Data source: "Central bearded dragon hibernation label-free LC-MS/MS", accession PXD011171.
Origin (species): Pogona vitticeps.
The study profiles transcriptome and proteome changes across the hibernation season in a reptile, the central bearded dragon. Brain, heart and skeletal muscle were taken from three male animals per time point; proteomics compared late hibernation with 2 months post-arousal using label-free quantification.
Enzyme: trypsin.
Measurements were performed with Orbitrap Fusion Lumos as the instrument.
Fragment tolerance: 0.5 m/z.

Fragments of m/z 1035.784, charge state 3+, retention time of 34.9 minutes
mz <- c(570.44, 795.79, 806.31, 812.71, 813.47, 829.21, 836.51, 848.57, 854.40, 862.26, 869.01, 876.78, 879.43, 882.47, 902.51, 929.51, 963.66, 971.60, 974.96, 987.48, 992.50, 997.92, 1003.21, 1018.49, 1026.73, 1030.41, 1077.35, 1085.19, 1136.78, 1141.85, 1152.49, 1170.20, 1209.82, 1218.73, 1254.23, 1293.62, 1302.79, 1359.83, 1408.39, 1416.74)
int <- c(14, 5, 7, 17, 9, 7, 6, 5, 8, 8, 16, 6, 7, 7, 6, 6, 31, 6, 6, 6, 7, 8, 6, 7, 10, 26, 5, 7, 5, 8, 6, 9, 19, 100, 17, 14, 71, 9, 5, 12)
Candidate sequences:
1. LC[Carbamidomethyl]NNPAPGNGGKPC[Carbamidomethyl]AGANSEPGYC[Carbamidomethyl]SDRER, 0.90
Formula: C123H193N43O46S3; Monoisotopic mass: 3104.3247 Da; Explained intensity: 67%; Cleavages seen: 8 of 28; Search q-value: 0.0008; Source protein: Complement component C9 (C9, A0ABM5FU52); Location: 592-620; Organism: Pogona vitticeps
Peak annotations: 1218.73 is y23²⁺, 1302.79 is y25²⁺, 963.66 is y17²⁺, 1209.82 is y23-H2O²⁺ or y23-NH3²⁺, 1254.23 is y24²⁺, 812.71 is y23³⁺, 869.01 is y25³⁺, 1293.62 is y25-H2O²⁺, 570.44 is y9²⁺, 1416.74 is y27²⁺, 1359.83 is y26²⁺, 1170.20 is y22²⁺, 1018.49 is y18-H2O²⁺, 806.31 is b8-H2O, 836.51 is y24³⁺, 974.96 is b20-H2O²⁺